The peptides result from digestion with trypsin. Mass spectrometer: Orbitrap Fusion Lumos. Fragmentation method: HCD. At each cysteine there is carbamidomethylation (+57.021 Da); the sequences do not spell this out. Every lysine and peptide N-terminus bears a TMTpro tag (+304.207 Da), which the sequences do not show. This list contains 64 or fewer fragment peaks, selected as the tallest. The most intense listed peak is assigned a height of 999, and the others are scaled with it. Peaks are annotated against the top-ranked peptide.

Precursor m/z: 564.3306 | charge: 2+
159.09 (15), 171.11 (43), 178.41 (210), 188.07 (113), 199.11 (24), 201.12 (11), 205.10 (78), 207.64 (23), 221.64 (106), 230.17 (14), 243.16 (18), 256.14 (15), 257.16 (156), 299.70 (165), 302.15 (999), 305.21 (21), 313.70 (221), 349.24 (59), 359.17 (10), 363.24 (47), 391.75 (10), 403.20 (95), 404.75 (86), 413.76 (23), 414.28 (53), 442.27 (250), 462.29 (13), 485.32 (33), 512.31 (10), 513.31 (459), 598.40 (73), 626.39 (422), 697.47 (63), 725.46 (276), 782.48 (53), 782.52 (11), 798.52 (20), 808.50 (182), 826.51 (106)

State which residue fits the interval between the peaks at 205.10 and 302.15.
Difference 97.05, in line with proline (P) (residue mass 97.05).

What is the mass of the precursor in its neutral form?
With 1.00728 as the proton mass, (m/z − 1.00728) × 2 = 1126.647 Da.

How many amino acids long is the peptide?
7 amino acid residues.

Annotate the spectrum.
302.15  y(2)
513.31  b(2)
626.39  b(3)
725.46  b(4)
442.27  b(1)
808.50  b(5)-H2O
826.51  b(5)
403.20  y(3)
404.75  b(5)-H2O(2+)
205.10  y(1)
598.40  a(3)
697.47  a(4)
414.28  a(1)
363.24  b(4)(2+)
171.11  internal TP-CO
485.32  a(2)
199.11  internal TP
413.76  b(5)(2+)
305.21  tag ion
798.52  a(5)
159.09  imm(W)
462.29  b(6)(2+)
201.12  internal VT

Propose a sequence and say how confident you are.
* HALVTPW, probability 0.99